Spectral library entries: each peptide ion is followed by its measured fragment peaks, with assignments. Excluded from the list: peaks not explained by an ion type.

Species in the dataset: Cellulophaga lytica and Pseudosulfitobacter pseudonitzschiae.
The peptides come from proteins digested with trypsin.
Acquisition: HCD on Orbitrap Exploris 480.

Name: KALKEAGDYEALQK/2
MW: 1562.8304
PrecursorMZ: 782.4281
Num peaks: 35
101.071 212 imm. Q
129.102 999 y1-18
147.113 313 y1
242.187 237 int. LK
257.162 309 y2-18
258.144 500 y2-17
275.172 535 y2
295.212 217 b3-18
313.224 456 b3
388.256 362 y3
441.317 396 b4
459.292 377 y4
552.354 251 b5-18
570.360 176 b5
588.800 413 b11^2+
626.314 182 y11^2+
626.814 238 y11^2+ isotope
641.398 234 b6
645.340 202 b12^2+
682.855 390 y12^2+
709.368 210 b13^2+
718.382 245 y13^2+
718.878 288 y13^2+ isotope
751.399 354 y6
773.411 315 precursor-18^2+
773.909 565 precursor-17^2+
813.446 291 b8
923.451 443 y8
977.459 213 y9-17
994.483 600 y9
1105.546 452 b10
1123.526 841 y10
1176.591 439 b11
1251.627 489 y11
1417.723 193 b13
Conf.: 0.99